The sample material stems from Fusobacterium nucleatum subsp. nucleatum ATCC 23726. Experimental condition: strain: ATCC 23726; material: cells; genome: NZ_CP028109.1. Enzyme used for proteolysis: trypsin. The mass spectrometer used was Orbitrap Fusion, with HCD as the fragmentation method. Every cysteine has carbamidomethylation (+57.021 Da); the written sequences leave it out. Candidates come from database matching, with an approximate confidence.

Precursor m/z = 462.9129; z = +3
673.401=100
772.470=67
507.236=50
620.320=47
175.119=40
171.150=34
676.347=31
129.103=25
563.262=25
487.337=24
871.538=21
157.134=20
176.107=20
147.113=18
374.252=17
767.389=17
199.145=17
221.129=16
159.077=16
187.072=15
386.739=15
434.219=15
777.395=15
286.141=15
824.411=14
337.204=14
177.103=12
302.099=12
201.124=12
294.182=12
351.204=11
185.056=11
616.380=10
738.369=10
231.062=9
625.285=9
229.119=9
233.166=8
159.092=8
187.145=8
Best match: DN(deam)GEVVVGEIAKR, very high, 98%
Precursor error: +1.3 ppm
Share of listed intensity explained: 41%
Cleavages seen: 8 of 12
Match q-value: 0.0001
Protein's organism: Fusobacterium nucleatum
Neutral mass: 1385.717 Da
Ions assigned: 175.12 -> y1, 231.06 -> b2, 286.14 -> int. GEV, 302.10 -> int. N(deam)GE, 337.20 -> y6 2+, 374.25 -> y3, 386.74 -> y7 2+, 487.34 -> y4, 616.38 -> y5, 673.40 -> y6, 772.47 -> y7, 871.54 -> y8